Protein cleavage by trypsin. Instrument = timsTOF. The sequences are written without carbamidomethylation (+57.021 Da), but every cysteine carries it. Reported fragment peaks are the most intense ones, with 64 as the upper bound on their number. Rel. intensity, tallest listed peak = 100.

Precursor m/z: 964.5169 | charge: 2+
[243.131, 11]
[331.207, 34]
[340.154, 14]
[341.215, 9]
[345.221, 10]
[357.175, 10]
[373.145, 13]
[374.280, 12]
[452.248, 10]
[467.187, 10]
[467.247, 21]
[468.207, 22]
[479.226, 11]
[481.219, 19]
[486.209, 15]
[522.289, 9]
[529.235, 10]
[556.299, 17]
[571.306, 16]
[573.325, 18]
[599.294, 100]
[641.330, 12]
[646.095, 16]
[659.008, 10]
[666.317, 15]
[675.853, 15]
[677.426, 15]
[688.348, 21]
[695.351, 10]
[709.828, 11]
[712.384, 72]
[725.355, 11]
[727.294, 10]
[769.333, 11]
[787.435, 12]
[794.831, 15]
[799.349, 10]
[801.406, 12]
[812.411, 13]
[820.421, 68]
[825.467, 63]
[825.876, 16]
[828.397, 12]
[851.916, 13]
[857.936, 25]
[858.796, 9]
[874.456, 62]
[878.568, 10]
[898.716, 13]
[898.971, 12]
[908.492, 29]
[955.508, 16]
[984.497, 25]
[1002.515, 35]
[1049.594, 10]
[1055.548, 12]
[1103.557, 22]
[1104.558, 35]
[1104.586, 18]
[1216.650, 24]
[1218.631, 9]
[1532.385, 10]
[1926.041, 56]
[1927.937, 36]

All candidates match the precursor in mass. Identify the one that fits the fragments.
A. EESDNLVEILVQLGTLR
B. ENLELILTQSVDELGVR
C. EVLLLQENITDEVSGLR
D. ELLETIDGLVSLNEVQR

Answer: B, ENLELILTQSVDELGVR.

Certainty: good
Explained peaks:
- internal-LE, 243.131
- y3, 331.207
- b3-NH3, 340.154
- b3, 357.175
- b4-H2O, 468.207
- b4, 486.209
- y5-NH3, 556.299
- a5, 571.306
- y5, 573.325
- b5, 599.294
- y6, 688.348
- b6-NH3, 695.351
- b6, 712.384
- y7, 787.435
- b7, 825.467
- y8, 874.456
- b8-H2O, 908.492
- p-H2O 2+, 955.508
- y9-H2O, 984.497
- y9, 1002.515
- y10, 1103.557
- y11, 1216.650